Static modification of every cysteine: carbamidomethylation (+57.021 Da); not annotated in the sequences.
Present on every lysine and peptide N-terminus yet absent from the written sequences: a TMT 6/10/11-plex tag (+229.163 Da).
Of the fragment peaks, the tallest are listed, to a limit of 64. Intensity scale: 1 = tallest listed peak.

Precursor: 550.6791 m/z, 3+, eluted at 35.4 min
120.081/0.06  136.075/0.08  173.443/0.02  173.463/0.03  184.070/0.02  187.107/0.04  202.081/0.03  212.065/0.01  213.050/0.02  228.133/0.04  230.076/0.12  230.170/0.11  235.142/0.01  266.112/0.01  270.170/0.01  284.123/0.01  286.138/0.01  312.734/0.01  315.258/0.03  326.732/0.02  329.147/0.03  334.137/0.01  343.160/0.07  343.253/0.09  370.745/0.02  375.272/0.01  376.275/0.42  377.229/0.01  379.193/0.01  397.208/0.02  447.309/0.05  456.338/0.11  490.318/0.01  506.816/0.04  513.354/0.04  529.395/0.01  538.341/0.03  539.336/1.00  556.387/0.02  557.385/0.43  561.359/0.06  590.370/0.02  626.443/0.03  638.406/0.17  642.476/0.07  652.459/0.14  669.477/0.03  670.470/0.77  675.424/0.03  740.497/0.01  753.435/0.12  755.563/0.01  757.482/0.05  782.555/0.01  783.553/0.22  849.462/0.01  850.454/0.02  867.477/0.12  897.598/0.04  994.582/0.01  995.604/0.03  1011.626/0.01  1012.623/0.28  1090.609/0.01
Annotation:
539.336: y2
670.470: b4
557.385: b3
376.275: y1
1012.623: b7
783.553: b5
638.406: y3
652.459: b4-H2O
753.435: y4
867.477: y5
230.076: int. ND
456.338: b2
230.170: tag ion
343.253: b1
136.075: immonium Y
642.476: a4
343.160: int. IND
228.133: int. IN
897.598: b6
995.604: b7-NH3
329.147: int. NDV
202.081: int. ND-CO
315.258: a1
850.454: y5-NH3
755.563: a5
849.462: y5-H2O
529.395: a3
270.170: y2²⁺
Best match: LLTLINDVYK
How sure: confident
PTMs: only the fixed ones | Formula: C72[13C]8H134N14[15N]2O20 | Calculated mass: 1649.0169 Da | Precursor error: -0.9 ppm | Explained intensity: 84%
Looks chimeric with: FIAPVFADLAK (3+, m/z 550.67): y2 447.309, b3 561.359, y4 675.424, b5 757.482, b8 1090.609

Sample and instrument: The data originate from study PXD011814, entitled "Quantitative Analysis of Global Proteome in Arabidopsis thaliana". Species of origin: Arabidopsis thaliana. The sample: material: seedling. Peptides were generated by digestion with trypsin. Acquired on Q Exactive with HCD.